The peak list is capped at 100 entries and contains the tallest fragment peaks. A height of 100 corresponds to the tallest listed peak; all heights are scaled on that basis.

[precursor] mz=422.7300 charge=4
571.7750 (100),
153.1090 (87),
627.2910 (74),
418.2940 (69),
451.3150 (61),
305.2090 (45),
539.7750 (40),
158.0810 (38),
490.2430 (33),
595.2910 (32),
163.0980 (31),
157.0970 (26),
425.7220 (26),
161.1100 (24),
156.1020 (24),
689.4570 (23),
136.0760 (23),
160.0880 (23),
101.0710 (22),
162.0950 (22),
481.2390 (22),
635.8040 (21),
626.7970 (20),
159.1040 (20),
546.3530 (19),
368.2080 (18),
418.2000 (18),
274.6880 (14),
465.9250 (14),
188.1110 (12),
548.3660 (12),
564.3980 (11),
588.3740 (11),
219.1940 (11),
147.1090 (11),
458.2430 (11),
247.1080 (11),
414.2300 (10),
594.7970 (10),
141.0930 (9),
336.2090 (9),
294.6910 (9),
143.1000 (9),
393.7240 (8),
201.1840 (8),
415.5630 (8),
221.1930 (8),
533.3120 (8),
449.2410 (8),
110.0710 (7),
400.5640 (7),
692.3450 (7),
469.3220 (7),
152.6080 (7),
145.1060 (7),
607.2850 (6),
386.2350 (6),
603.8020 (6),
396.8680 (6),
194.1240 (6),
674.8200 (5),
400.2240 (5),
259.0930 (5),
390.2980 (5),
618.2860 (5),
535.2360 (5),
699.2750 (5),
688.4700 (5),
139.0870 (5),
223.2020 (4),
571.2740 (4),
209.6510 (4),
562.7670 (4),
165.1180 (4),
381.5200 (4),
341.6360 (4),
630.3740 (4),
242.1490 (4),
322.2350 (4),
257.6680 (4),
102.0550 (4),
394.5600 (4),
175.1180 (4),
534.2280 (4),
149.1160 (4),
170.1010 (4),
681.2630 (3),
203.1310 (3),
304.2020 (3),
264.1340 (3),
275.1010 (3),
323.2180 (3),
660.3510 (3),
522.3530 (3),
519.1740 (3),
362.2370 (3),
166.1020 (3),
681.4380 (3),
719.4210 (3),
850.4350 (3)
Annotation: 101.0710 immonium Q, 102.0550 immonium E, 110.0710 immonium H, 136.0760 immonium Y, 294.6910 y2^2, 305.2090 cleaved tag, 336.2090 y3-CH4SO^2, 368.2080 y3^2, 381.5200 y6^3, 390.2980 a1, 393.7240 y4-CH4SO^2, 418.2940 b1, 425.7220 y4^2, 451.3150 y1, 458.2430 y5-CH4SO^2, 481.2390 y5-H2O^2, 490.2430 y5^2, 539.7750 y6-CH4SO^2, 546.3530 b2, 562.7670 y6-H2O^2, 571.7750 y6^2, 588.3740 y2, 603.8020 y7-CH4SO^2, 626.7970 y7-H2O^2, 627.2910 y7-NH3^2, 635.8040 y7^2, 850.4350 y4
Proposed peptides:
1. (itraq8)-LQYEDM(ox)HK(itraq8) (prob. 0.99)
Calculated mass: 1686.8861 Da | Error: +2.9 ppm | Bond coverage: 7 of 7 | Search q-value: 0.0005 | Protein: Uncharacterized protein (PTTT1_LOCUS42835, A0A8J9X8H9) | Position in protein: 13-20 | Stretches of unproven order: none

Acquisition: In terms of species, the sample is from Phaeodactylum tricornutum. Sample details: material: cells. Digestion enzyme: trypsin. The data come from LTQ Orbitrap Velos.